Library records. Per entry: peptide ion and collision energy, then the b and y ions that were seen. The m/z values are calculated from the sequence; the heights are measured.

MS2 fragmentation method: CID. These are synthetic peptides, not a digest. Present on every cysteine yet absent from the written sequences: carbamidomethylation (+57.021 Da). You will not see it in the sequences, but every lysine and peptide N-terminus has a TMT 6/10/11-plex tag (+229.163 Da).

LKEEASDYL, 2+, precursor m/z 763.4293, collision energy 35
```text
479.802 | 9% <b4^2+>
515.321 | 4% <b5^2+>
558.837 | 4% <b6^2+>
568.261 | 2% <y5>
616.350 | 100% <b7^2+>
697.882 | 15% <b8^2+>
958.597 | 1% <b4>
1183.604 | 2% <y8>
1231.693 | 1% <b7>
```

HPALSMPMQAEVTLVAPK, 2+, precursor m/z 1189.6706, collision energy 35
```text
367.229 | 22% <b1>
376.276 | 22% <y1>
464.282 | 3% <b2>
473.328 | 100% <y2>
535.319 | 9% <b3>
544.366 | 49% <y3>
611.817 | 4% <b9^2+>
642.890 | 2% <y10^2+>
643.434 | 16% <y4>
647.336 | 9% <b10^2+>
648.403 | 27% <b4>
708.410 | 2% <y11^2+>
711.857 | 18% <b11^2+>
735.435 | 18% <b5>
756.518 | 9% <y5>
761.391 | 15% <b12^2+>
811.915 | 6% <b13^2+>
857.566 | 19% <y6>
865.973 | 2% <y14^2+>
866.476 | 46% <b6>
868.457 | 3% <b14^2+>
917.991 | 4% <b15^2+>
922.515 | 1% <y15^2+>
953.510 | 3% <b16^2+>
956.634 | 12% <y7>
958.033 | 5% <y16^2+>
963.528 | 2% <b7>
1006.560 | 15% <y17^2+>
1085.677 | 11% <y8>
1094.569 | 7% <b8>
1156.714 | 23% <y9>
1222.627 | 11% <b9>
1284.772 | 4% <y10>
1293.665 | 10% <b10>
1415.813 | 2% <y11>
1422.707 | 13% <b11>
1512.866 | 61% <y12>
1521.776 | 22% <b12>
1622.823 | 5% <b13>
1643.906 | 9% <y13>
1730.938 | 15% <y14>
1735.907 | 13% <b14>
1834.976 | 48% <b15>
1844.022 | 5% <y15>
1906.013 | 64% <b16>
```

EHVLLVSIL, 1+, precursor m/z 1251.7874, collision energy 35
```text
496.272 | 8% <b2>
595.340 | 19% <b3>
708.424 | 28% <b4>
821.508 | 61% <b5>
893.582 | 5% <y8>
920.577 | 100% <b6>
1007.609 | 28% <b7>
1120.693 | 19% <b8>
```

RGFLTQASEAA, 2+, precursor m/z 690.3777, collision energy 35
```text
386.271 | 2% <b1>
402.750 | 1% <b5^2+>
466.779 | 9% <b6^2+>
502.298 | 10% <b7^2+>
545.814 | 18% <b8^2+>
590.361 | 2% <b3>
610.335 | 100% <b9^2+>
645.854 | 60% <b10^2+>
703.445 | 3% <b4>
804.493 | 1% <b5>
932.552 | 4% <b6>
1003.589 | 6% <b7>
1090.621 | 3% <b8>
1219.663 | 2% <b9>
```

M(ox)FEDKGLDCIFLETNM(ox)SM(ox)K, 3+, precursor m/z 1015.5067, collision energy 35
```text
376.276 | 4% <y1>
377.206 | 1% <b1>
610.343 | 3% <y3>
648.357 | 1% <b7^2+>
705.871 | 17% <b8^2+>
757.379 | 3% <y4>
768.344 | 9% <b4>
785.886 | 4% <b9^2+>
842.428 | 10% <b10^2+>
871.422 | 6% <y5>
915.962 | 19% <b11^2+>
960.459 | 1% <y14^2+>
972.469 | 100% <y6>
1037.026 | 16% <b13^2+>
1087.549 | 6% <b14^2+>
1101.512 | 6% <y7>
1139.088 | 11% <y15^2+>
1144.571 | 6% <b15^2+>
1196.602 | 3% <y16^2+>
1214.596 | 3% <y8>
1218.089 | 4% <b16^2+>
1261.604 | 1% <b17^2+>
1334.657 | 1% <y18^2+>
1361.664 | 4% <y9>
1570.765 | 3% <b9>
1634.779 | 4% <y11>
```

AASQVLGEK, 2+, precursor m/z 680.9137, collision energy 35
```text
301.207 | 32% <b1>
372.244 | 27% <b2>
376.276 | 63% <y1>
459.276 | 74% <b3>
505.318 | 21% <y2>
530.814 | 1% <y8^2+>
562.340 | 100% <y3>
587.335 | 74% <b4>
675.424 | 50% <y4>
686.403 | 38% <b5>
774.492 | 39% <y5>
799.488 | 59% <b6>
856.509 | 17% <b7>
902.551 | 18% <y6>
985.552 | 50% <b8>
989.583 | 44% <y7>
1060.620 | 39% <y8>
```

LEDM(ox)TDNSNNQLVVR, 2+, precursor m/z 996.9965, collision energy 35
```text
343.254 | 8% <b1>
373.256 | 2% <y3>
472.297 | 19% <b2>
486.340 | 3% <y4>
587.324 | 84% <b3>
614.398 | 3% <y5>
728.441 | 6% <y6>
734.359 | 7% <b4>
761.352 | 2% <y13^2+>
825.873 | 2% <y14^2+>
835.407 | 3% <b5>
842.484 | 6% <y7>
929.516 | 14% <y8>
950.434 | 46% <b6>
1043.559 | 100% <y9>
1064.477 | 6% <b7>
1151.509 | 3% <b8>
1158.586 | 11% <y10>
1259.634 | 10% <y11>
1265.552 | 6% <b9>
1379.595 | 2% <b10>
1406.669 | 38% <y12>
1507.653 | 2% <b11>
1521.696 | 6% <y13>
1620.737 | 2% <b12>
1650.739 | 6% <y14>
1719.806 | 3% <b13>
1818.874 | 4% <b14>
```

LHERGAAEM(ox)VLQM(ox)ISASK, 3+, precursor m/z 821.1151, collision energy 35
```text
376.276 | 27% <y1>
463.308 | 33% <y2>
534.345 | 27% <y3>
547.301 | 13% <b8^2+>
609.356 | 7% <b3>
620.819 | 13% <b9^2+>
621.377 | 80% <y4>
670.353 | 20% <b10^2+>
726.895 | 40% <b11^2+>
734.461 | 33% <y5>
749.396 | 7% <y11^2+>
765.457 | 7% <b4>
784.915 | 100% <y12^2+>
790.924 | 53% <b12^2+>
864.442 | 33% <b13^2+>
881.496 | 20% <y6>
920.984 | 53% <b14^2+>
926.995 | 7% <y15^2+>
964.553 | 20% <b7>
991.516 | 7% <y16^2+>
1000.019 | 13% <b16^2+>
1009.555 | 13% <y7>
1043.535 | 13% <b17^2+>
1060.046 | 13% <y17^2+>
1122.639 | 13% <y8>
```

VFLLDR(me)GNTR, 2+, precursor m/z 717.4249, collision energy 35
```text
276.167 | 1% <y2>
309.178 | 1% <y5^2+>
329.239 | 9% <b1>
447.231 | 5% <y4>
476.307 | 8% <b2>
494.313 | 1% <b6^2+>
553.309 | 2% <y9^2+>
579.845 | 4% <b8^2+>
589.391 | 14% <b3>
617.348 | 50% <y5>
630.369 | 10% <b9^2+>
702.475 | 17% <b4>
732.375 | 1% <y6>
817.502 | 100% <b5>
987.619 | 3% <b6>
1105.611 | 2% <y9>
1158.683 | 2% <b8>
1259.731 | 6% <b9>
```

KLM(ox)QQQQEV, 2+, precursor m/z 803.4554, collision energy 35
```text
587.428 | 17% <b1>
616.365 | 33% <b6^2+>
680.395 | 75% <b7^2+>
700.512 | 8% <b2>
744.916 | 100% <b8^2+>
1103.665 | 8% <b5>
1231.723 | 8% <b6>
```

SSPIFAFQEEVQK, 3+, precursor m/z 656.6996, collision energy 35
```text
188.642 | 3% <y1^2+>
302.205 | 11% <y3^2+>
376.276 | 57% <y1>
404.234 | 4% <b2>
431.248 | 3% <y5^2+>
495.277 | 3% <y6^2+>
504.334 | 100% <y2>
568.811 | 5% <y7^2+>
603.403 | 29% <y3>
604.330 | 11% <y8^2+>
614.371 | 34% <b4>
677.864 | 1% <y9^2+>
734.406 | 13% <y10^2+>
761.440 | 19% <b5>
832.477 | 47% <b6>
861.488 | 11% <y5>
979.545 | 25% <b7>
989.547 | 3% <y6>
1107.604 | 11% <b8>
1236.646 | 1% <b9>
1365.689 | 3% <b10>
```